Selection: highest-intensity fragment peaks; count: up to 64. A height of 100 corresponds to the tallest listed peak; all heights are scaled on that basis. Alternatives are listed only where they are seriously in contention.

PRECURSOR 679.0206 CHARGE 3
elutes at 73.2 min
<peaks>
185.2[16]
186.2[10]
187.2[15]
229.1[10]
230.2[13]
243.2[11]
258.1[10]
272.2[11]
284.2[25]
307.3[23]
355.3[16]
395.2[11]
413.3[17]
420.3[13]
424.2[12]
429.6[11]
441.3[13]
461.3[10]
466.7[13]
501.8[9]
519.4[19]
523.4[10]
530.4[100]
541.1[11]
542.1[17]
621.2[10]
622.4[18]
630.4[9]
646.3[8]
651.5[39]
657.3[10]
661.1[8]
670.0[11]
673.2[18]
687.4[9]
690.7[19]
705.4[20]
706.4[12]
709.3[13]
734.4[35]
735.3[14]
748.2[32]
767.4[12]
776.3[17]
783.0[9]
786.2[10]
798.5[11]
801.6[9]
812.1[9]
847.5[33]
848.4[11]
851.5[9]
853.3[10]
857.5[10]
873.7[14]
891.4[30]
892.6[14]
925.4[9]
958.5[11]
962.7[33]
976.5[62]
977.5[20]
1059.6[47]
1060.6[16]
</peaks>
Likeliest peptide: KFEESLLEPADASVVLC[Carbamidomethyl]K
Posterior probability: 99%
Monoisotopic mass: 2034.0343 Da | Precursor error: +2.8 ppm | Intensity explained: 55% | Backbone bonds with an ion: 11 of 17 | Measured neutral mass: 2034.040 Da | Stretches of unproven order: K1-S5, S13-V14, C17-K18
Peaks accounted for: 307.3 y2 | 420.3 y3 | 519.4 y4 | 705.4 y6 | 776.3 y7 | 891.4 y8 | 962.7 y9 | 1059.6 y10 | 530.4 y10++ | 651.5 y12++ | 621.2 b5 | 734.4 b6 | 847.5 b7 | 976.5 b8 | 630.4 b11++ | 687.4 y6-H2O | 258.1 b2-H2O | 958.5 b8-H2O | 673.2 precursor-H2O+++ | 735.3 b6 isotope | 848.4 b7 isotope | 892.6 y8 isotope | 977.5 b8 isotope | 1060.6 y10 isotope

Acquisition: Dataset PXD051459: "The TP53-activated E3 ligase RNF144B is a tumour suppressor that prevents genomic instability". Sample from Mus musculus. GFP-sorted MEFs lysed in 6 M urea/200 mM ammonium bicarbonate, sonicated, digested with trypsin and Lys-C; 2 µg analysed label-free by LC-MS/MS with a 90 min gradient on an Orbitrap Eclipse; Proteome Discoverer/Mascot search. The digestion used trypsin. The measurements used Orbitrap Eclipse as the mass spectrometer and HCD for fragmentation. Fragment masses are of low resolution, good to about 0.5 m/z.